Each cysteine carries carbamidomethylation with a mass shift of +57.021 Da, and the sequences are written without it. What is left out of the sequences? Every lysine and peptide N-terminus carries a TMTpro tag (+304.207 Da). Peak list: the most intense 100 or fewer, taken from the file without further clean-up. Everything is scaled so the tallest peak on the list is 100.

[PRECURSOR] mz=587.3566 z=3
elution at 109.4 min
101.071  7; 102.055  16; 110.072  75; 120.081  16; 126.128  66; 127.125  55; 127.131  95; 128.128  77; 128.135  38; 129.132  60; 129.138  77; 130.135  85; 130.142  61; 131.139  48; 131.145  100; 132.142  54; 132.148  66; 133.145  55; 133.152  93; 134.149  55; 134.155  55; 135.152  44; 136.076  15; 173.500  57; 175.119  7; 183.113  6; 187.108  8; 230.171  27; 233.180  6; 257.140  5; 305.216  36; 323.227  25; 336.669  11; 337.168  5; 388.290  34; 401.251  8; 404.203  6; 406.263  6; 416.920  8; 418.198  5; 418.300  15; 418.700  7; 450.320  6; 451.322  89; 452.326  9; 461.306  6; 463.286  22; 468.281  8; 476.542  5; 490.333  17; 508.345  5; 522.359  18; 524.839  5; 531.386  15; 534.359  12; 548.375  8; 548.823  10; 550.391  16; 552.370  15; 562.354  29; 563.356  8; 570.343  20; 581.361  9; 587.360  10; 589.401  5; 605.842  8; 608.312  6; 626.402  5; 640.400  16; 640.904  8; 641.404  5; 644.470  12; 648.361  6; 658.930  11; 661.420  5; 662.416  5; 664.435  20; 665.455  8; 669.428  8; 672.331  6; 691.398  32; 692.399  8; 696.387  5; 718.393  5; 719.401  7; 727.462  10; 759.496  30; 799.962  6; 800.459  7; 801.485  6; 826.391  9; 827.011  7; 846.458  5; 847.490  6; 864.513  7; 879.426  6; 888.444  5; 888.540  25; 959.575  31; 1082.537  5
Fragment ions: 102.06 (imm E); 110.07 (imm H); 126.13 (tag reporter); 127.13 (tag reporter); 127.13 (tag reporter); 128.13 (tag reporter); 128.14 (tag reporter); 129.13 (tag reporter); 129.14 (tag reporter); 130.14 (tag reporter); 130.14 (tag reporter); 131.14 (tag reporter); 131.15 (tag reporter); 132.14 (tag reporter); 132.15 (tag reporter); 133.15 (tag reporter); 133.15 (tag reporter); 134.15 (tag reporter); 134.16 (tag reporter); 135.15 (tag reporter); 305.22 (cleaved tag); 401.25 (y4^2+); 418.30 (b1); 451.32 (y1); 452.33 (y1 M+1); 531.39 (b2); 548.82 (b7^2+); 550.39 (y2); 581.36 (precursor-18^3+); 587.36 (precursor^3+); 605.84 (b8^2+); 644.47 (b3); 664.44 (y3); 759.50 (b4); 888.54 (b5); 959.58 (b6)
Match: IILDEAHNVK
Estimated probability: 99%
Formula: C67[13C]14H136N16[15N]4O22 | Calculated mass: 1759.0489 Da | Precursor error: -0.5 ppm | Intensity explained: 71% | Bond coverage: 9 of 9 | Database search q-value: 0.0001 | From protein: Transcription termination factor 2 (Ttf2, Q5NC05) | Taxon: Mus musculus | Neutral mass: 1759.048 Da | Order not shown by the fragments: none

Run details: Species of origin: Mus musculus. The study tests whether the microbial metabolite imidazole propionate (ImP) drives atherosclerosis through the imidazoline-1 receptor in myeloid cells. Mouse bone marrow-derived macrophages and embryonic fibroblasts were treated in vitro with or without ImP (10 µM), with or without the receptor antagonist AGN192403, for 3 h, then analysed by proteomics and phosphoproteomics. Proteolytic enzyme: trypsin. Peptides were fragmented with HCD and the spectra were recorded on Orbitrap Fusion.